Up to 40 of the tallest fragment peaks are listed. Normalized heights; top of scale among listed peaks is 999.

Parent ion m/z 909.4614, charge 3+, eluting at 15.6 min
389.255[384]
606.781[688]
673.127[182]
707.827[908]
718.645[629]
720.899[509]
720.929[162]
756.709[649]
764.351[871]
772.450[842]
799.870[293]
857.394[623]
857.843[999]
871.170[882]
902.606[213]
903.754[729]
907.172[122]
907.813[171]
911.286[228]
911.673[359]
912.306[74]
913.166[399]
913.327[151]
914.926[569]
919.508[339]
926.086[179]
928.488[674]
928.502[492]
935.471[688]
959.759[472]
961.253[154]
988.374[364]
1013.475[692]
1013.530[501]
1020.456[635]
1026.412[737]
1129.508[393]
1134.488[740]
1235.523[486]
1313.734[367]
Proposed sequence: [+57.0215]-KLEGDASDFHEQIADLQAQIAELK (0.20); alternatively KLEGD[+57.0215]ASDFHEQIADLQAQIAELK (0.05); alternatively KLEGDASD[+57.0215]FHEQIADLQAQIAELK (0.05); alternatively something else (0.70)
Positional isomers that this scan does not fully resolve.
Precursor neutral mass: 2725.362 Da
Explained peaks for the first candidate:
772.450 → y7
720.899 → y13²⁺
1020.456 → b9
764.351 → b13²⁺
799.870 → b14²⁺
1013.475 → b18²⁺

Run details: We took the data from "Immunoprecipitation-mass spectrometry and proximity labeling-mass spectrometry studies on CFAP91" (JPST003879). Organism(s): Mus musculus. Sample details: method: nanoLC-MS/MS, timsTOF Pro. The protease here was trypsin.